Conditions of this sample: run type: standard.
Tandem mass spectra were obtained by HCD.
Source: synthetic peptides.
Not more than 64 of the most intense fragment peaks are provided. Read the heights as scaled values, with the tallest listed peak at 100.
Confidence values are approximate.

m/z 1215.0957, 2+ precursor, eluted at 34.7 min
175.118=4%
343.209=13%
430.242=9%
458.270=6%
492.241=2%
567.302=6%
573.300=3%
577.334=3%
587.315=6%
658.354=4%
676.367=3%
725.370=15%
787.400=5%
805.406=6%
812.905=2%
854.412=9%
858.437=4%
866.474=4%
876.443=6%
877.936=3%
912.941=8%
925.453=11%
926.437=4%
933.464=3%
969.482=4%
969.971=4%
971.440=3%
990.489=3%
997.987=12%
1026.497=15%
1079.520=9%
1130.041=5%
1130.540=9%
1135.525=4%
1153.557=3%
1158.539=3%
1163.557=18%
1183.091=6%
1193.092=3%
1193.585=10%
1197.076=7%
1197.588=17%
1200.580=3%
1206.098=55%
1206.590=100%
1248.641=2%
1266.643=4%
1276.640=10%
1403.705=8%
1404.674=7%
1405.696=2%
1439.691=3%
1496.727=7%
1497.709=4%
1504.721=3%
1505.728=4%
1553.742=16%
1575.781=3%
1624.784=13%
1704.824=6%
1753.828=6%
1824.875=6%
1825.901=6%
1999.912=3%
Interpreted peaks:
* 175.118 = y(1)
* 343.209 = y(3)
* 430.242 = y(4)
* 567.302 = y(5)
* 725.370 = y(7)
* 854.412 = y(8)
* 925.453 = y(9)
* 1026.497 = y(10)
* 1163.557 = y(11)
* 1276.640 = y(12)
* 1439.691 = y(13)
* 1496.727 = y(14)
* 1553.742 = y(15)
* 1624.784 = y(16)
* 812.905 = y(16)++
* 1753.828 = y(17)
* 1824.875 = y(18)
* 912.941 = y(18)++
* 969.482 = y(19)++
* 997.987 = y(20)++
* 1079.520 = y(21)++
* 1130.041 = y(22)++
* 1158.539 = y(23)++
* 492.241 = b(5)
* 676.367 = b(7)
* 805.406 = b(8)
* 876.443 = b(9)
* 933.464 = b(10)
* 990.489 = b(11)
* 1153.557 = b(12)
* 1266.643 = b(13)
* 1403.705 = b(14)
* 1504.721 = b(15)
* 1575.781 = b(16)
* 1704.824 = b(17)
* 587.315 = b(6)-H2O
* 658.354 = b(7)-H2O
* 787.400 = b(8)-H2O
* 858.437 = b(9)-H2O
* 1135.525 = b(12)-H2O
* 1248.641 = b(13)-H2O
* 1206.098 = prec-H2O++
* 1206.590 = prec-NH3++
* 1130.540 = y(22)++ M+1
* 1505.728 = b(15) M+1
Candidates, best first:
#1 LGTYGLAEAGGYLHTAEGTHSPAR [99%]
Mods: none
Molecular formula: C106H161N31O35
Calculated mass: 2428.1771 Da
Intensity explained: 82%
Observed mass: 2428.177 Da